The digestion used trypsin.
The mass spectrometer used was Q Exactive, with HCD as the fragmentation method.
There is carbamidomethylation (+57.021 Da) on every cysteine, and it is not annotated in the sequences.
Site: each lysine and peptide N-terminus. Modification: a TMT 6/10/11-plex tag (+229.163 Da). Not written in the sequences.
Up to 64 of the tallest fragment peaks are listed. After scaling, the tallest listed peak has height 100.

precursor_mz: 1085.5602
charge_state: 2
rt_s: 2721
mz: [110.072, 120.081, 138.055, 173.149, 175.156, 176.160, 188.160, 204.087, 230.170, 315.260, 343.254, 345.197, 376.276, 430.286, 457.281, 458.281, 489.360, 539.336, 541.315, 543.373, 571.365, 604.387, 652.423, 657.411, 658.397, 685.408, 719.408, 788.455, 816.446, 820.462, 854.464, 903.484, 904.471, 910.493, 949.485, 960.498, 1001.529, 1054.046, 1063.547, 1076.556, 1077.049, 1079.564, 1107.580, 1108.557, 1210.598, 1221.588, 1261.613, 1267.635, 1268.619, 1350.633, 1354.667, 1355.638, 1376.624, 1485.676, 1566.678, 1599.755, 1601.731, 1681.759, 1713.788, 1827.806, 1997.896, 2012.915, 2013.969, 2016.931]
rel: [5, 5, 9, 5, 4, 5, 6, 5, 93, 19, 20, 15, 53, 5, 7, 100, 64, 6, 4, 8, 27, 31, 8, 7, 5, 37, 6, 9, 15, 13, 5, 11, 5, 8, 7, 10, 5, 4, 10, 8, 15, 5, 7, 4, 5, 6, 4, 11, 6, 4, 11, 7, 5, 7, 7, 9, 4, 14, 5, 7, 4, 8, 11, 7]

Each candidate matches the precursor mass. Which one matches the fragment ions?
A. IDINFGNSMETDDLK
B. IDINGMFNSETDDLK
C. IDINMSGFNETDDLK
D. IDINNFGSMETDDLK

The answer is IDINMSGFNETDDLK, option C.

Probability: 99%
Marked peaks:
mz,ion
376.276,y1
489.360,y2
604.387,y3
719.408,y4
820.462,y5
1063.547,y7
1267.635,y9
1354.667,y10
1599.755,y12
343.254,b1
458.281,b2
571.365,b3
685.408,b4
816.446,b5
903.484,b6
960.498,b7
1107.580,b8
1681.759,b13
315.260,a1
430.286,a2
543.373,a3
657.411,a4
788.455,a5
1076.556,p-H2O++
1077.049,p-NH3++
120.081,imm(F)
230.170,cleaved tag